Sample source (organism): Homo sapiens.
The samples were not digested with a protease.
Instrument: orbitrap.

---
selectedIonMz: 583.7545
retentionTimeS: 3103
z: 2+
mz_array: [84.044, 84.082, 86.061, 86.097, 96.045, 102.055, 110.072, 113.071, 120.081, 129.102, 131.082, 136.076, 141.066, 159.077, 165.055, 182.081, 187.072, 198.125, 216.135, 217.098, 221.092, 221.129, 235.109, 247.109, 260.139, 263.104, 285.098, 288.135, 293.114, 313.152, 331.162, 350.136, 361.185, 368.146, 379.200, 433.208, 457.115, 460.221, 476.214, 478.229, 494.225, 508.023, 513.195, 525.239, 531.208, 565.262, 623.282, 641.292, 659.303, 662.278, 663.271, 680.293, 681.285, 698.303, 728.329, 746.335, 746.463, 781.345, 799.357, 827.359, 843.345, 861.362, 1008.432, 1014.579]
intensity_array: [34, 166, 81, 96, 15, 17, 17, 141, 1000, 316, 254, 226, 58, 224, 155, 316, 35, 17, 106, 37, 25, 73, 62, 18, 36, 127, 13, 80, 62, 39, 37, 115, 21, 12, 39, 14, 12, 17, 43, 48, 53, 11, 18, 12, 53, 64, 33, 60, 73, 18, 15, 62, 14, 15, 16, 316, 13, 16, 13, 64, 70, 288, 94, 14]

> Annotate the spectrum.
182.081 = y1 +Y | 368.146 = y3 +GE | 531.208 = y4 +Y | 659.303 = y5 +K | 746.335 = y6 +S | 861.362 = y7 +D | 1008.432 = y8 +F | 159.077 = b2 +GT | 799.357 = b7 | 293.114 = y2-H2O | 350.136 = y3-H2O | 513.195 = y4-H2O | 641.292 = y5-H2O | 728.329 = y6-H2O | 843.345 = y7-H2O | 141.066 = b2-H2O | 288.135 = b3-H2O | 781.345 = b7-H2O | 131.082 = a2 | 187.072 = int(GE) | 198.125 = int(SK-H2O) | 216.135 = int(SK) | 221.092 = int(YG) | 235.109 = int(FD-CO) | 263.104 = int(FD) | 313.152 = int(DSK-H2O) | 331.162 = int(DSK) | 361.185 = int(SKY-H2O) | 379.200 = int(SKY) | 478.229 = int(FDSK) | 494.225 = int(DSKY) | 84.044 = immonium E-H2O | 84.082 = immonium K-NH3 | 102.055 = immonium E | 120.081 = immonium F | 136.076 = immonium Y

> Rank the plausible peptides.
GTFDSKYGEY
Est. probability: 99%
Other contenders: none in contention

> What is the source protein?
Ribosome production factor 1 (RPF1, Q9H9Y2), residues 322 to 331.